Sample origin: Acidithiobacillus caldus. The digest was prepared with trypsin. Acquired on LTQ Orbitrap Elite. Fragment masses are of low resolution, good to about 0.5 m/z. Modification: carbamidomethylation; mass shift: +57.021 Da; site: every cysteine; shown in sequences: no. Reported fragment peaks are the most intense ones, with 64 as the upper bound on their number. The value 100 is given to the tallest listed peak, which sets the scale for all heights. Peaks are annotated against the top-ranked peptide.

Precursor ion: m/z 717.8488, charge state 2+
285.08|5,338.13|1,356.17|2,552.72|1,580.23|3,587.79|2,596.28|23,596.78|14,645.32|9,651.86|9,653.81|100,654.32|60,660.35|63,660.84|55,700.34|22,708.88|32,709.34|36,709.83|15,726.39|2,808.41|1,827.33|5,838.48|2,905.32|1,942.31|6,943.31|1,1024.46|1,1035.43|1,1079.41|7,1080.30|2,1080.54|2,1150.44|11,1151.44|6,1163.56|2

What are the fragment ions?
  580.23 y(4)
  660.35 y(10)++
  708.88 precursor-H2O++
  709.34 y(5)
  726.39 b(6)
  1024.46 b(8)-NH3
  1163.56 y(9)

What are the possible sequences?
DRQIGREWCSK (prob. 0.99)

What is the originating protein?
Pyridine nucleotide-disulfide oxidoreductase (BAE27_00795, A0A1E7YRJ4), residues 170 to 180; it is shared, with other genes numbering 1.